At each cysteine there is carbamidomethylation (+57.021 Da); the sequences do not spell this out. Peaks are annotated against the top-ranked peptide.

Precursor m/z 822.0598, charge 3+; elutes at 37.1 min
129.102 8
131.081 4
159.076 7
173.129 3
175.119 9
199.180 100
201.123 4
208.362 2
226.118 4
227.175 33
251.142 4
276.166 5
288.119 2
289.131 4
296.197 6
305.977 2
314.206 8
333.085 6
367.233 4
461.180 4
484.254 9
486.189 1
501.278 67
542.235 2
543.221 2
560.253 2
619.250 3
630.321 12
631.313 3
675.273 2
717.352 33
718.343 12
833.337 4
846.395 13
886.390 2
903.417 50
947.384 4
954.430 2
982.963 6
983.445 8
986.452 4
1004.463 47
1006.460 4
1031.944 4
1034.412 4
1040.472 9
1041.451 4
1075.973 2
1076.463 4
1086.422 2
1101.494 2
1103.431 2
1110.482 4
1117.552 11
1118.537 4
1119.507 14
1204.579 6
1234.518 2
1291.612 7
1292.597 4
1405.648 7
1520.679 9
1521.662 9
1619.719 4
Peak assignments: 175.12 (y1) | 276.17 (y2) | 501.28 (y4) | 251.14 (y4++) | 630.32 (y5) | 717.35 (y6) | 846.40 (y7) | 903.42 (y8) | 1004.46 (y9) | 1117.55 (y10) | 1204.58 (y11) | 1291.61 (y12) | 1405.65 (y13) | 1520.68 (y14) | 1040.47 (y19++) | 1075.97 (y20++) | 1119.51 (y21++) | 227.18 (b2) | 314.21 (b3) | 484.25 (y4-NH3) | 886.39 (y8-NH3) | 986.45 (y9-H2O) | 1031.94 (y19-NH3++) | 296.20 (b3-H2O) | 367.23 (b4-H2O) | 199.18 (a2) | 131.08 (int(SA-CO)) | 159.08 (int(SA)) | 173.13 (int(IS-CO)) | 201.12 (int(IS)) | 226.12 (int(PQ)) | 288.12 (int(TGE)) | 289.13 (int(CK)) | 333.09 (int(N[Deamidated]GC)) | 461.18 (int(N[Deamidated]GCK))
Likeliest peptide: IISAN[Deamidated]GCKVDNSSLTGESEPQTR
Probability: 85%
Mods: deamidation on N5 | Chemical formula: C99H166N30O41S | Calculated mass: 2463.1547 Da | Matched intensity: 82% | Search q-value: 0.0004 | Protein match: Sodium/potassium-transporting ATPase subunit alpha-1 (ATP1A1, P05023) | Position in protein: 205-227 | Neutral mass: 2463.158 Da | Order not fixed by the main ion series: N5-V9, P20-Q21

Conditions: Sample from Homo sapiens. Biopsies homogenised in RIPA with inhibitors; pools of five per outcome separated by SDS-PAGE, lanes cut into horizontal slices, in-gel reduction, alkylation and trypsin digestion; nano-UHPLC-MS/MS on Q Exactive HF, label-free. Experimental condition: run type: fraction series; material: kidney cortex biopsy, pooled; fraction: gel slice 07. The sample was digested using trypsin. Analysis was carried out on Q Exactive HF.